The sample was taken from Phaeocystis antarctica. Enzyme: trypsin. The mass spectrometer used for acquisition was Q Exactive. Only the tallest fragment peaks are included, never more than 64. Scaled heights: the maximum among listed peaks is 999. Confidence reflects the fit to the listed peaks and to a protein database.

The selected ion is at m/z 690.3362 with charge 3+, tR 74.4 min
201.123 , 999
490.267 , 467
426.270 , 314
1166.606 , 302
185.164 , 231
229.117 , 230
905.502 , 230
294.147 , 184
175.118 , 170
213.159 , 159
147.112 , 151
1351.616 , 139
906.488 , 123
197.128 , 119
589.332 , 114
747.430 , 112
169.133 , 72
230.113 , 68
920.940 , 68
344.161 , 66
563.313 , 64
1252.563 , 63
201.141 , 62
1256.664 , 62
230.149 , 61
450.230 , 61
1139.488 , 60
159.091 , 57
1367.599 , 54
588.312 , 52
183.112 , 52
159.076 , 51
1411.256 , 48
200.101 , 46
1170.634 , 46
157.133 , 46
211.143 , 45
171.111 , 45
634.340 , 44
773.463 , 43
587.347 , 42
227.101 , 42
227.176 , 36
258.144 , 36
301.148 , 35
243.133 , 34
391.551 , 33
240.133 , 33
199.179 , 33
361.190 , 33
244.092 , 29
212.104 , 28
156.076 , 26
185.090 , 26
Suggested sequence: DLTSDGSHPEWAAIVPVM[Oxidation]K (very likely)
Mods: oxidation on M18 | Formula: C91H141N23O30S | Precursor error: -3.3 ppm | Backbone bonds with an ion: 7 of 18 | Source protein: 60S acidic ribosomal protein P0 (PANT1444_LOCUS3952, A0A7S0E6J0) | Organism: Phaeocystis antarctica | Observed mass: 2067.987 Da | Residues the ladder does not order: D1-L2, T3-H8, P9-A12, A13-I14, P16-V17
Fragment annotation: y1 at 147.112, immonium W at 159.091, int VP-CO at 169.133, int IV-CO at 185.164, int VP at 197.128, a2 at 201.123, int IV at 213.159, int PE at 227.101, b2 at 229.117, y2-CH4SO at 230.149, y2 at 294.147, int PVM[Oxidation] at 344.161, y4-CH4SO at 426.270, y4 at 490.267, y5 at 589.332, y7 at 773.463, y17^2 at 920.940, y11 at 1256.664